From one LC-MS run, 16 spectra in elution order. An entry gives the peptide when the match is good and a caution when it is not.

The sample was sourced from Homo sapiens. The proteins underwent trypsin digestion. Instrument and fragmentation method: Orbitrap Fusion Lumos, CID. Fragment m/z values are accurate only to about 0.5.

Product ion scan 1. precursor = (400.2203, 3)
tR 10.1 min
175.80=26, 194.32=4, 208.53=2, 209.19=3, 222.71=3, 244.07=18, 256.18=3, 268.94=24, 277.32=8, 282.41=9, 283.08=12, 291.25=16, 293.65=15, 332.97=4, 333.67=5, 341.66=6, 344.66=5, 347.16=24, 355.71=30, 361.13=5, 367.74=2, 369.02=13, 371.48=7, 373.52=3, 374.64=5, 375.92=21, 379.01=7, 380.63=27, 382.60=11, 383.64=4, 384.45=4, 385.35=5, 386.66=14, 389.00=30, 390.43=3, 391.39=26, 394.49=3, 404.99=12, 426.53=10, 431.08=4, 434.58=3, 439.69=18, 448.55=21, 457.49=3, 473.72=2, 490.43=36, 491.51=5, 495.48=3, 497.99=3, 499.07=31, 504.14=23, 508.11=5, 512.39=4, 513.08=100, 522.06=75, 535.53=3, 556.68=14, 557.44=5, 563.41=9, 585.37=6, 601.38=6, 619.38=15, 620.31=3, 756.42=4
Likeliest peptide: (tmt)-RGHEVSER
How sure: 98%
Elemental formula: C46[13C]4H84N17[15N]O16
Matched intensity: 31%
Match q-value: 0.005
Precursor neutral mass: 1197.639 Da
Order taken from the database: R1-G2
Annotation: [(391.39, "y(3)"), (490.43, "y(4)"), (619.38, "y(5)"), (756.42, "y(6)"), (379.01, "y(6)++"), (404.99, "b(5)++"), (448.55, "b(6)++"), (513.08, "b(7)++"), (563.41, "b(3)-NH3"), (504.14, "b(7)-H2O++"), (491.51, "y(4) isotope"), (620.31, "y(5) isotope")]

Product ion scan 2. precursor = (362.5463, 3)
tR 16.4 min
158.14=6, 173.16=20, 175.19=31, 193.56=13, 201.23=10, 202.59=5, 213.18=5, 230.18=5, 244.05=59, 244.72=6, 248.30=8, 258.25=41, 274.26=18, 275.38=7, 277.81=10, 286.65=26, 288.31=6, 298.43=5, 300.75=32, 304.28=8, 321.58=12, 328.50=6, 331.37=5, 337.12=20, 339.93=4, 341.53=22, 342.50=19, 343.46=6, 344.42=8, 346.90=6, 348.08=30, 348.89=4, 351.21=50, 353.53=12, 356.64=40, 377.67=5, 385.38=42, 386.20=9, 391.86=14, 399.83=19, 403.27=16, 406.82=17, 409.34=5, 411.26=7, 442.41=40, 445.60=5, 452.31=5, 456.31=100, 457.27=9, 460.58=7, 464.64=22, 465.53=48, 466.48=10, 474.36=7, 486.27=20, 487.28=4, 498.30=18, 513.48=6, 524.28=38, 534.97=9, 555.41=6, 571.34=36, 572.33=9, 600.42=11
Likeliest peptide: (tmt)-ERGEPIR
How sure: 80%
Other candidates: (tmt)-REPAVER (10%)
Another sequence also explains some of the peaks.
Precursor neutral mass: 1084.617 Da
Annotation for the first candidate: [(175.19, "y(1)"), (288.31, "y(2)"), (385.38, "y(3)"), (571.34, "y(5)"), (351.21, "b(4)++"), (399.83, "b(5)++"), (456.31, "b(6)++"), (498.30, "b(2)-NH3"), (555.41, "b(3)-NH3"), (331.37, "a(1)"), (286.65, "y(5)++ or b(3)++"), (356.64, "precursor-H2O+++"), (386.20, "y(3) isotope")]

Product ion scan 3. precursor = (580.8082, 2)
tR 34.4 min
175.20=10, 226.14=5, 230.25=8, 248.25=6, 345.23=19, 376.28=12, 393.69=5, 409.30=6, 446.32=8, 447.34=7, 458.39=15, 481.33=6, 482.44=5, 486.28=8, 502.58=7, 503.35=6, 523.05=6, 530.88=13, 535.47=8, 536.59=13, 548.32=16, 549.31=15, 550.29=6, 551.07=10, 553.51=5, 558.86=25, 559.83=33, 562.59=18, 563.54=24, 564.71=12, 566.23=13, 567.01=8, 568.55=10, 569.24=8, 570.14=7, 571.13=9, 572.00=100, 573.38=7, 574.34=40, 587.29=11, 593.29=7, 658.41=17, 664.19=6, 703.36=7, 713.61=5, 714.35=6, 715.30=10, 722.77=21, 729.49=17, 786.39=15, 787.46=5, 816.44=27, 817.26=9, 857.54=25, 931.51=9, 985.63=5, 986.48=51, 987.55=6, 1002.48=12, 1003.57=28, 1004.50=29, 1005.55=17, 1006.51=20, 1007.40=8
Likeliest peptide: (tmt)-DLEAAGAER
How sure: 99%
Elemental formula: C45[13C]4H82N13[15N]O18
Matched intensity: 42%
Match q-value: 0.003
Precursor neutral mass: 1159.602 Da
Order taken from the database: none
Annotation: [(175.20, "y(1)"), (574.34, "y(6)"), (703.36, "y(7)"), (816.44, "y(8)"), (345.23, "b(1)"), (458.39, "b(2)"), (587.29, "b(3)"), (658.41, "b(4)"), (729.49, "b(5)"), (786.39, "b(6)"), (857.54, "b(7)"), (986.48, "b(8)"), (486.28, "y(5)-NH3"), (572.00, "precursor-H2O++"), (787.46, "b(6) isotope"), (817.26, "y(8) isotope"), (987.55, "b(8) isotope")]

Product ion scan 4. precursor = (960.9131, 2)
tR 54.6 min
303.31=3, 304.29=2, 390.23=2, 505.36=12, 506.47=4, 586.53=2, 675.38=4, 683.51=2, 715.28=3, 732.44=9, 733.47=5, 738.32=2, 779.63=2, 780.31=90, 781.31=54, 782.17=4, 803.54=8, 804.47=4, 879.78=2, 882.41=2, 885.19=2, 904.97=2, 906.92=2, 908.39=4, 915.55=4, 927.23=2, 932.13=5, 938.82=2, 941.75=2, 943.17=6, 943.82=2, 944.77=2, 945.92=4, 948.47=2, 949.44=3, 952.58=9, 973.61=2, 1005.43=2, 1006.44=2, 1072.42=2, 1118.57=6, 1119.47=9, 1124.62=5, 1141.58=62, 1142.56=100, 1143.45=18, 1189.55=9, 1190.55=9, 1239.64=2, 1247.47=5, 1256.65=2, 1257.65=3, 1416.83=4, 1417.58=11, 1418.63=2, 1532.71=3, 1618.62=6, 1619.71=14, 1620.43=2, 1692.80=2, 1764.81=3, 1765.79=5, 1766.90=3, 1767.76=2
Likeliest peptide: (tmt)-C(cam)DC(cam)DPAGIAGPC(cam)DAGR
How sure: 99%
Elemental formula: C72[13C]4H122N23[15N]O28S3
Matched intensity: 53%
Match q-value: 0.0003
Precursor neutral mass: 1919.812 Da
Order taken from the database: P5-A6, P11-D13, A14-R16
Annotation: [(303.31, "y(3)"), (675.38, "y(6)"), (732.44, "y(7)"), (803.54, "y(8)"), (1141.58, "y(12)"), (1256.65, "y(13)"), (1416.83, "y(14)"), (390.23, "b(1)"), (505.36, "b(2)"), (780.31, "b(4)"), (948.47, "b(6)"), (1005.43, "b(7)"), (1118.57, "b(8)"), (1189.55, "b(9)"), (1618.62, "b(13)"), (715.28, "y(7)-NH3"), (1124.62, "y(12)-NH3"), (506.47, "b(2) isotope"), (733.47, "y(7) isotope"), (781.31, "b(4) isotope"), (804.47, "y(8) isotope")]

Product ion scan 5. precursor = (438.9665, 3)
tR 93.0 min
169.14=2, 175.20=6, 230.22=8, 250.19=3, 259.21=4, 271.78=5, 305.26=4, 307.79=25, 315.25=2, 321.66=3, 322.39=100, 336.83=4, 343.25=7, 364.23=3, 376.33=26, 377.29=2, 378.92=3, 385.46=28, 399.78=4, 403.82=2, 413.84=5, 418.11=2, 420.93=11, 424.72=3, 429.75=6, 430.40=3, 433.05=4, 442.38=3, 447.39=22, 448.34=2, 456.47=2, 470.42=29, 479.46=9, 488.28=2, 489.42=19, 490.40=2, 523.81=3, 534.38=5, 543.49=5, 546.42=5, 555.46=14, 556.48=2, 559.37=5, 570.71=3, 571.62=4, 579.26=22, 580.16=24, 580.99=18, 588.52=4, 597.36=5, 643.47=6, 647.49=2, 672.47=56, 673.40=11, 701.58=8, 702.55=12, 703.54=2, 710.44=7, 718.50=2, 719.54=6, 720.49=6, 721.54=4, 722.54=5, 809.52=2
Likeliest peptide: (tmt)-LRDLVLK(tmt)
How sure: 95%
Elemental formula: C55[13C]8H113N13[15N]2O14
Matched intensity: 20%
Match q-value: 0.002
Precursor neutral mass: 1313.878 Da
Order taken from the database: R2-D3
Annotation: [(376.33, "y(1)"), (489.42, "y(2)"), (588.52, "y(3)"), (701.58, "y(4)"), (343.25, "b(1)"), (307.79, "b(3)++"), (470.42, "b(6)++"), (315.25, "a(1)"), (377.29, "y(1) isotope"), (490.40, "y(2) isotope")]

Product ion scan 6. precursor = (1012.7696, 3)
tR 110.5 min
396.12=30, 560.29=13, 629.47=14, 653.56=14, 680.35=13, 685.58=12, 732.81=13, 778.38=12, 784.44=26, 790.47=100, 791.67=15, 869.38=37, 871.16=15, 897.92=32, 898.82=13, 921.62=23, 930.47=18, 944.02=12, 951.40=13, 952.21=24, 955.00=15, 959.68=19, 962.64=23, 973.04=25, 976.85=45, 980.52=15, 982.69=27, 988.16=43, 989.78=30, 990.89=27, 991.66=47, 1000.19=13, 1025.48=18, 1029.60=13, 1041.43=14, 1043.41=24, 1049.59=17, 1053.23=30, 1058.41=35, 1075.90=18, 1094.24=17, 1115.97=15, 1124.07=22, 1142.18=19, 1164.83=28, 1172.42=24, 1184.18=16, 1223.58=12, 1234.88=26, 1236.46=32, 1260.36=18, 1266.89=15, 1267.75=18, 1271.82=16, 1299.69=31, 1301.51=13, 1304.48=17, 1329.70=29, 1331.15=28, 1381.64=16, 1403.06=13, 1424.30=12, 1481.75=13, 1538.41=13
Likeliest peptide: (ac)-MM(ox)NNSGYSDAGLGLGDETDEMPSTEK(tmt)
How sure: 45%
Other candidates: (ac)-M(ox)MNNSGYSDAGLGLGDETDEMPSTEK(tmt) (40%)
Too few site-determining ions to place the modification firmly.
Precursor neutral mass: 3035.287 Da
Annotation for the first candidate: [(790.47, "y(5)"), (396.12, "y(5)++"), (921.62, "y(6)"), (784.44, "y(12)++"), (869.38, "y(14)++"), (1301.51, "y(23)++"), (1299.69, "b(12)"), (1124.07, "b(21)++"), (1331.15, "b(25)++"), (1041.43, "b(9)-NH3"), (1049.59, "b(20)-H2O++"), (1058.41, "b(9) or b(20)++"), (1172.42, "b(22)++ or y(20)++"), (1266.89, "b(24)++ or y(9)")]

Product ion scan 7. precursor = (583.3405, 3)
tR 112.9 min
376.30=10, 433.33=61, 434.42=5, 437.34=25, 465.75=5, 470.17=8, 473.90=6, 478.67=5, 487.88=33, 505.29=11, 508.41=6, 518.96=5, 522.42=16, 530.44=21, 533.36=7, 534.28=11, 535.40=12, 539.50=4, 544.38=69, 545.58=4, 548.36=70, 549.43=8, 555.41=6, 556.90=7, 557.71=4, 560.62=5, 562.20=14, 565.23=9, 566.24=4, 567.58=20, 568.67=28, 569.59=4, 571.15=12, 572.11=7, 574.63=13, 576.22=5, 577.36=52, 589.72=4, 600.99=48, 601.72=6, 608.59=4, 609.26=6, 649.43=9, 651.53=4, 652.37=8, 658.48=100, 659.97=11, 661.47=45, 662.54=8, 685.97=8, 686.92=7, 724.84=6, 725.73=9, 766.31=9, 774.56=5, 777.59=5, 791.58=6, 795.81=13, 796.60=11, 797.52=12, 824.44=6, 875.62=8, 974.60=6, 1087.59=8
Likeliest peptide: (tmt)-RATWETILDGK(tmt)
How sure: 99%
Elemental formula: C73[13C]8H132N18[15N]2O22
Matched intensity: 62%
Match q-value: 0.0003
Precursor neutral mass: 1747.000 Da
Order taken from the database: R1-E5
Annotation: [(376.30, "y(1)"), (433.33, "y(2)"), (548.36, "y(3)"), (661.47, "y(4)"), (774.56, "y(5)"), (875.62, "y(6)"), (437.34, "b(5)++"), (974.60, "b(6)"), (487.88, "b(6)++"), (1087.59, "b(7)"), (544.38, "b(7)++"), (600.99, "b(8)++"), (658.48, "b(9)++"), (535.40, "b(7)-H2O++"), (649.43, "b(9)-H2O++"), (530.44, "a(3) or y(3)-H2O"), (577.36, "precursor-H2O+++"), (434.42, "y(2) isotope"), (549.43, "y(3) isotope"), (662.54, "y(4) isotope")]

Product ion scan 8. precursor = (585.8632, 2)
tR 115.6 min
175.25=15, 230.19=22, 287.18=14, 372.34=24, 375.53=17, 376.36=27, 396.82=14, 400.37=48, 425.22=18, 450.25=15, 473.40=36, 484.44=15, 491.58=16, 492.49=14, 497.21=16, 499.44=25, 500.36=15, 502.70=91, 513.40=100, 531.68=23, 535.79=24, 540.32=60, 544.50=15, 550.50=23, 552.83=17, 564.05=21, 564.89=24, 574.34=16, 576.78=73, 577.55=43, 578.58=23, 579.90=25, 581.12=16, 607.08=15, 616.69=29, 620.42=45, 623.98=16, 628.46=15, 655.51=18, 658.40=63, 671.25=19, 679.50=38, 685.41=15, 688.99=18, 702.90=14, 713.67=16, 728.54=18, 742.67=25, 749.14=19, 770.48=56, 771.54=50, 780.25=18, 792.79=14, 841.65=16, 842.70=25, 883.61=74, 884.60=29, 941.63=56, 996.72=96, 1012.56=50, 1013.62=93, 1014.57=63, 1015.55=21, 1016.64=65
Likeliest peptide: (tmt)-GILPC(cam)LLR
How sure: 98%
Elemental formula: C50[13C]4H96N13[15N]O12S
Matched intensity: 31%
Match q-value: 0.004
Precursor neutral mass: 1169.712 Da
Order taken from the database: P4-C5
Annotation: [(175.25, "y(1)"), (658.40, "y(5)"), (771.54, "y(6)"), (884.60, "y(7)"), (287.18, "b(1)"), (400.37, "b(2)"), (513.40, "b(3)"), (770.48, "b(5)"), (883.61, "b(6)"), (996.72, "b(7)"), (372.34, "a(2)"), (576.78, "precursor-H2O++")]

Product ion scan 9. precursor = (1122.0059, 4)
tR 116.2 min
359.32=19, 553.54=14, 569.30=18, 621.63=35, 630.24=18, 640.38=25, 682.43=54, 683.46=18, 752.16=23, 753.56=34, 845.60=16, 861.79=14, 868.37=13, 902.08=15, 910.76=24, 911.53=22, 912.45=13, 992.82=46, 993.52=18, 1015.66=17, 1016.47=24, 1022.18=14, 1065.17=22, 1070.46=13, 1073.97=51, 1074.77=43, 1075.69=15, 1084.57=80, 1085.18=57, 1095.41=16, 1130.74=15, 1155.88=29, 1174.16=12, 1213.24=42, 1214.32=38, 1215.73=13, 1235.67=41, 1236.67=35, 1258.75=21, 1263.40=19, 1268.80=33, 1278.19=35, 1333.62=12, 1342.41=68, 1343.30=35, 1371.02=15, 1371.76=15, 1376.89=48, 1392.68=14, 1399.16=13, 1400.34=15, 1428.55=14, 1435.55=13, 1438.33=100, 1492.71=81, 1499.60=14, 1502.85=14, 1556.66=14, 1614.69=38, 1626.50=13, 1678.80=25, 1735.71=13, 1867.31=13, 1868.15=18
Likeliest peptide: (tmt)-EPLLPPEDDTRDNVYYYDEEGGGEEDQDFDLSQLHR
How sure: 99%
Elemental formula: C191[13C]4H283N48[15N]O73
Matched intensity: 44%
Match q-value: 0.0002
Precursor neutral mass: 4483.994 Da
Order taken from the database: P2-L3, P5-D9, T10-N13, V14-Y16, G23-E24, Q27-D28, S32-R36
Annotation: [(640.38, "y(5)"), (753.56, "y(6)"), (868.37, "y(7)"), (1015.66, "y(8)"), (1258.75, "y(10)"), (1502.85, "y(12)"), (752.16, "y(12)++"), (1084.57, "y(27)+++"), (359.32, "b(1)"), (569.30, "b(3)"), (682.43, "b(4)"), (1235.67, "b(9)"), (861.79, "b(13)++"), (1073.97, "b(16)++"), (1155.88, "b(17)++"), (1213.24, "b(18)++"), (1342.41, "b(20)++"), (1399.16, "b(22)++"), (1556.66, "b(25)++"), (1735.71, "b(28)++"), (1022.18, "y(18)-H2O++"), (902.08, "y(16)++ or b(14)-H2O++"), (1268.80, "y(32)+++ or b(19)-H2O++"), (1614.69, "b(26)++ or y(13)-NH3"), (683.46, "b(4) isotope"), (1236.67, "b(9) isotope")]

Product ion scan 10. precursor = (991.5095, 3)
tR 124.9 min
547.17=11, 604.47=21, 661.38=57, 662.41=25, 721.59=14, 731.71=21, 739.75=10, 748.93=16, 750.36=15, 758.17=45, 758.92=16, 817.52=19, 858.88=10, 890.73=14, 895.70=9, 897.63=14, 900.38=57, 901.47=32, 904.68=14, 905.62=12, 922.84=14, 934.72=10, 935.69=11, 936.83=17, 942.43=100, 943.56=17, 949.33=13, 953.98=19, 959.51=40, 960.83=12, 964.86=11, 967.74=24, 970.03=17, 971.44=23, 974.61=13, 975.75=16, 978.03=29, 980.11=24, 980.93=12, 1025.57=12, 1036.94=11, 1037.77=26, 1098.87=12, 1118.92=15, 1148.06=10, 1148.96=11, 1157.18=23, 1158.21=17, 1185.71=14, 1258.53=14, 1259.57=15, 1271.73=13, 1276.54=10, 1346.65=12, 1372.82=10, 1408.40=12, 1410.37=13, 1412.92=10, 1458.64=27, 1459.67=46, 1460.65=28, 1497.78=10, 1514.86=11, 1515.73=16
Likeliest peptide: (tmt)-ESGFSYPNFSLPAANGLSSGVGGGGGK(tmt)
How sure: 90%
Elemental formula: C126[13C]8H204N32[15N]2O42
Matched intensity: 31%
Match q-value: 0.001
Precursor neutral mass: 2971.507 Da
Order taken from the database: E1-S5, P7-F9, S10-L11, P12-A13, A14-S18, G20-V21, G24-K27
Annotation: [(547.17, "y(4)"), (604.47, "y(5)"), (661.38, "y(6)"), (817.52, "y(8)"), (904.68, "y(9)"), (1346.65, "y(14)"), (1514.86, "y(16)"), (758.17, "y(16)++"), (1036.94, "y(21)++"), (1118.92, "y(22)++"), (900.38, "b(6)"), (1258.53, "b(9)"), (1458.64, "b(11)"), (897.63, "b(15)-H2O++"), (662.41, "y(6) isotope"), (901.47, "b(6) isotope")]

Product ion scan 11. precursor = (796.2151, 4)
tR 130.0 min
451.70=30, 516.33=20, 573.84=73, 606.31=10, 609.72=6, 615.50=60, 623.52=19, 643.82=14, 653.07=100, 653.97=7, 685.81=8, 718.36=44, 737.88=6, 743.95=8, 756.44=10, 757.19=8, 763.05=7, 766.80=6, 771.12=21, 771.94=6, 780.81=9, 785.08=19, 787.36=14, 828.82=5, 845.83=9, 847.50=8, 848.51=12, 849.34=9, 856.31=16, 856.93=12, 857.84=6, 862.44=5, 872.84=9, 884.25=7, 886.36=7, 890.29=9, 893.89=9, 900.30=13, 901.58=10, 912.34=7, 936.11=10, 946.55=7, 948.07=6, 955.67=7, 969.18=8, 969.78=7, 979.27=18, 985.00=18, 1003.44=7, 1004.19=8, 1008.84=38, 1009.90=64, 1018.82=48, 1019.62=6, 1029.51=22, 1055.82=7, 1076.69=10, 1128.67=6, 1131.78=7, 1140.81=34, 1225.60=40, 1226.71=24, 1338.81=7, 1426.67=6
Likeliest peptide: (tmt)-SLK(tmt)DEDVLQK(tmt)LPVGTTATLYFR
How sure: 99%
Elemental formula: C137[13C]12H244N31[15N]3O41
Matched intensity: 45%
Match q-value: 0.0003
Precursor neutral mass: 3180.831 Da
Order taken from the database: S1-K3, L8-Q9, P12-V13, G14-R22
Annotation: [(1029.51, "y(9)"), (1225.60, "y(11)"), (1338.81, "y(12)"), (848.51, "y(13)++"), (969.18, "y(15)++"), (1018.82, "y(16)++"), (1140.81, "y(18)++"), (787.36, "b(3)"), (451.70, "b(4)++"), (516.33, "b(5)++"), (573.84, "b(6)++"), (623.52, "b(7)++"), (743.95, "b(9)++"), (979.27, "b(11)++"), (653.07, "b(11)+++"), (1131.78, "y(18)-H2O++"), (1226.71, "y(11) isotope")]

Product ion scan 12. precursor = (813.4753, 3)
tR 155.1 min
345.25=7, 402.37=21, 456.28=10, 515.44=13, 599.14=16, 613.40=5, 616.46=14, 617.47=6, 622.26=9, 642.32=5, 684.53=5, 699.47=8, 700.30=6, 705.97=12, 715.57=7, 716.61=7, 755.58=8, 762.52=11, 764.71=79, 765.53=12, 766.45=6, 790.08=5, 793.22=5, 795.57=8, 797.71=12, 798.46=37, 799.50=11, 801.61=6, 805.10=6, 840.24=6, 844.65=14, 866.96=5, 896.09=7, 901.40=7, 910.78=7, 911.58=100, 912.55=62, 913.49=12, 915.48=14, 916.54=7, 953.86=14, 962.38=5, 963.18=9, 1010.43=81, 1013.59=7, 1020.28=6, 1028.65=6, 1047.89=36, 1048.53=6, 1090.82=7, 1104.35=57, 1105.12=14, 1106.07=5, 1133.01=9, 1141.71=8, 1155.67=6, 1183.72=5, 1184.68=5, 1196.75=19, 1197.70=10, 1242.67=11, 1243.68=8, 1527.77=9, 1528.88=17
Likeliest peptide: (tmt)-VLGEAVLPFSPALAEVTLGIGR
How sure: 99%
Elemental formula: C110[13C]4H189N26[15N]O31
Matched intensity: 74%
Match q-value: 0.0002
Precursor neutral mass: 2437.404 Da
Order taken from the database: V1-A5, V6-L7, P8-F9, P11-A12
Annotation: [(345.25, "y(3)"), (402.37, "y(4)"), (515.44, "y(5)"), (616.46, "y(6)"), (715.57, "y(7)"), (844.65, "y(8)"), (915.48, "y(9)"), (1028.65, "y(10)"), (1196.75, "y(12)"), (599.14, "y(12)++"), (642.32, "y(13)++"), (1527.77, "y(15)"), (764.71, "y(15)++"), (699.47, "b(5)"), (911.58, "b(7)"), (1155.67, "b(9)"), (1242.67, "b(10)"), (705.97, "b(12)++"), (762.52, "b(13)++"), (1047.89, "b(19)++"), (1104.35, "b(20)++"), (1133.01, "b(21)++"), (755.58, "y(15)-H2O++"), (953.86, "b(17)-H2O++"), (1010.43, "b(18)-H2O++"), (798.46, "b(6) or b(14)++"), (617.47, "y(6) isotope"), (912.55, "b(7) isotope"), (916.54, "y(9) isotope"), (1197.70, "y(12) isotope"), (1243.68, "b(10) isotope")]

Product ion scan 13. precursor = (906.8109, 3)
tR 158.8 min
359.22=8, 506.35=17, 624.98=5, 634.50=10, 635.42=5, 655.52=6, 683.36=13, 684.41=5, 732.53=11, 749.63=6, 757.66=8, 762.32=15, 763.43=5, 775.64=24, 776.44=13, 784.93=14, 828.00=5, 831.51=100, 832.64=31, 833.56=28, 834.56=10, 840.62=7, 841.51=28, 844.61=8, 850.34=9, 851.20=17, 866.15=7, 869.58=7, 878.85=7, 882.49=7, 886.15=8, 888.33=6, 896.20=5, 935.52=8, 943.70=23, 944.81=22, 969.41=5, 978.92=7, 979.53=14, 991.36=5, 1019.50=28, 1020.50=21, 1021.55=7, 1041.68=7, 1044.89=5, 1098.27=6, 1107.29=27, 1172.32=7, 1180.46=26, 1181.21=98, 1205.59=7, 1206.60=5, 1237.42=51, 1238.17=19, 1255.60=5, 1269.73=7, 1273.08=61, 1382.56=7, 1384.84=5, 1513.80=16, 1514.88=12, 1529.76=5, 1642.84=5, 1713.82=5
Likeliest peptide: (tmt)-LQNFVPIDLDEWWAQQFLAR
How sure: 99%
Elemental formula: C126[13C]4H189N30[15N]O33
Matched intensity: 57%
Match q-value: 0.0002
Precursor neutral mass: 2717.411 Da
Order taken from the database: L1-F4, D8-L9
Annotation: [(359.22, "y(3)"), (506.35, "y(4)"), (634.50, "y(5)"), (762.32, "y(6)"), (1019.50, "y(8)"), (1205.59, "y(9)"), (896.20, "y(14)++"), (732.53, "b(4)"), (831.51, "b(5)"), (1041.68, "b(7)"), (1269.73, "b(9)"), (1384.84, "b(10)"), (1513.80, "b(11)"), (757.66, "b(11)++"), (850.34, "b(12)++"), (943.70, "b(13)++"), (1107.29, "b(16)++"), (1237.42, "b(18)++"), (1273.08, "b(19)++"), (841.51, "b(12)-H2O++"), (1098.27, "b(16)-H2O++"), (1180.46, "b(17)++ or y(19)-NH3++"), (635.42, "y(5) isotope"), (763.43, "y(6) isotope"), (832.64, "b(5) isotope"), (1020.50, "y(8) isotope"), (1206.60, "y(9) isotope"), (1514.88, "b(11) isotope")]

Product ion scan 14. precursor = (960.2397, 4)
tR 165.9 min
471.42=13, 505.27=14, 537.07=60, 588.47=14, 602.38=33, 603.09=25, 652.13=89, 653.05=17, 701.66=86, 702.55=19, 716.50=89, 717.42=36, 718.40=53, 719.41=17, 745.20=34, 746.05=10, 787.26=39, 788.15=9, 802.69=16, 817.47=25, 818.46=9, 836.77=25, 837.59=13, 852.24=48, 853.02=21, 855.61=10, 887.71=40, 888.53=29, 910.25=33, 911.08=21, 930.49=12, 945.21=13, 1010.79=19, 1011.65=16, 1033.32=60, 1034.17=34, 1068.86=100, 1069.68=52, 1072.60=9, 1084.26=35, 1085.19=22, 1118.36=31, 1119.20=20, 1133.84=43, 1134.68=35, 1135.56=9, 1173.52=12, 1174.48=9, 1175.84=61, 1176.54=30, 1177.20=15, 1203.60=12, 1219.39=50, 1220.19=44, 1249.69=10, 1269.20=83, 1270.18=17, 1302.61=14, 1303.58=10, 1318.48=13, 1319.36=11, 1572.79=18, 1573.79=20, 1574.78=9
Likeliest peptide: (tmt)-SSLAQPQMMVVSDVADMFVPLLDGFLVNVNESR
How sure: 99%
Elemental formula: C166[13C]4H274N41[15N]O52S3
Matched intensity: 48%
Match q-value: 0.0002
Precursor neutral mass: 3836.930 Da
Order taken from the database: S1-A4, P6-M8, P20-L22, D23-F25, N28-V29, N30-R33
Annotation: [(505.27, "y(4)"), (718.40, "y(6)"), (817.47, "y(7)"), (930.49, "y(8)"), (1249.69, "y(11)"), (1572.79, "y(14)"), (787.26, "y(14)++"), (836.77, "y(15)++"), (910.25, "y(16)++"), (1033.32, "y(18)++"), (1068.86, "y(19)++"), (1118.36, "y(20)++"), (1175.84, "y(21)++"), (1219.39, "y(22)++"), (1318.48, "y(24)++"), (588.47, "b(4)"), (716.50, "b(5)"), (1072.60, "b(8)"), (1203.60, "b(9)"), (1302.61, "b(10)"), (802.69, "b(13)++"), (945.21, "b(16)++"), (1010.79, "b(17)++"), (1084.26, "b(18)++"), (1133.84, "b(19)++"), (717.42, "b(5) isotope"), (719.41, "y(6) isotope"), (818.46, "y(7) isotope"), (1303.58, "b(10) isotope"), (1573.79, "y(14) isotope")]

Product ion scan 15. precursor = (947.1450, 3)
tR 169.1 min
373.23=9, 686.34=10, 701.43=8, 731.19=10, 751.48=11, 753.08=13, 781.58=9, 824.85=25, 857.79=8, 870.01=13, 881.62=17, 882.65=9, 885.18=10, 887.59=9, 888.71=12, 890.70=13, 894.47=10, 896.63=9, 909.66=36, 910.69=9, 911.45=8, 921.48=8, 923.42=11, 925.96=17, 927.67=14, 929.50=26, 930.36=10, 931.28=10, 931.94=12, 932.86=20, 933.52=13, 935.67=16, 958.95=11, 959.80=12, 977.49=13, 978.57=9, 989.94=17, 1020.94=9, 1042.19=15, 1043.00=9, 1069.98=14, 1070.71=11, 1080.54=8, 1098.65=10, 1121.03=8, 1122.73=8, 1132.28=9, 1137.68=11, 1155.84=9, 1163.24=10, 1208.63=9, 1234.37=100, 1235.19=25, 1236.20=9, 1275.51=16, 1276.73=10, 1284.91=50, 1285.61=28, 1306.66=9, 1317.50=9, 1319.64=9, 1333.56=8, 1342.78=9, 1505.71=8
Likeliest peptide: (tmt)-QLFIGGEAC(cam)LWGEYVDATNLTPR
How sure: 60%
Precursor neutral mass: 2838.413 Da
Annotation: [(373.23, "y(3)"), (701.43, "y(6)"), (887.59, "y(8)"), (933.52, "y(16)++"), (781.58, "b(12)++"), (927.67, "b(14)++"), (1069.98, "b(17)++"), (1121.03, "b(18)++"), (1234.37, "b(20)++"), (1284.91, "b(21)++"), (1333.56, "b(22)++")]

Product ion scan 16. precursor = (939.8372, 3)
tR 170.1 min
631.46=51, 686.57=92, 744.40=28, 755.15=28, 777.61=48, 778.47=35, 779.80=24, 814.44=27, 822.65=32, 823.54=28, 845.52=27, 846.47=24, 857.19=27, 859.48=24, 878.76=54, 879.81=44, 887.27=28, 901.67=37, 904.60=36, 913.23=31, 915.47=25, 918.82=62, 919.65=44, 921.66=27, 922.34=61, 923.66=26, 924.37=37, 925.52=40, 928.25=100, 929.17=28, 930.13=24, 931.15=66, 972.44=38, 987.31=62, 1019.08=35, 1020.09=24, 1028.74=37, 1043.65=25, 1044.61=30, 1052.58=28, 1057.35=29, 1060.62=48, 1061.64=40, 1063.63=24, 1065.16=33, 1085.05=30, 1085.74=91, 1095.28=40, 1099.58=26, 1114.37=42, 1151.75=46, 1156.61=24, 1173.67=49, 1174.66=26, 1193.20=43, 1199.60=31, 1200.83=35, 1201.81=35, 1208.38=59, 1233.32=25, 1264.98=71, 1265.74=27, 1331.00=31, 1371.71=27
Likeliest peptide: (tmt)-SVLLC(cam)GIEAQAC(cam)ILNTTLDLLDR
How sure: 90%
Elemental formula: C118[13C]4H210N31[15N]O39S2
Matched intensity: 29%
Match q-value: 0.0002
Precursor neutral mass: 2816.490 Da
Order taken from the database: S1-G6, E8-A11, C12-I13, N15-T16, D22-R23
Annotation: [(631.46, "y(5)"), (744.40, "y(6)"), (845.52, "y(7)"), (1060.62, "y(9)"), (1173.67, "y(10)"), (923.66, "y(16)++"), (859.48, "b(6)"), (1371.71, "b(11)"), (686.57, "b(11)++"), (987.31, "b(16)++"), (1151.75, "b(19)++"), (1208.38, "b(20)++"), (1264.98, "b(21)++"), (1043.65, "y(9)-NH3"), (1156.61, "y(10)-NH3"), (1061.64, "y(9) isotope"), (1174.66, "y(10) isotope")]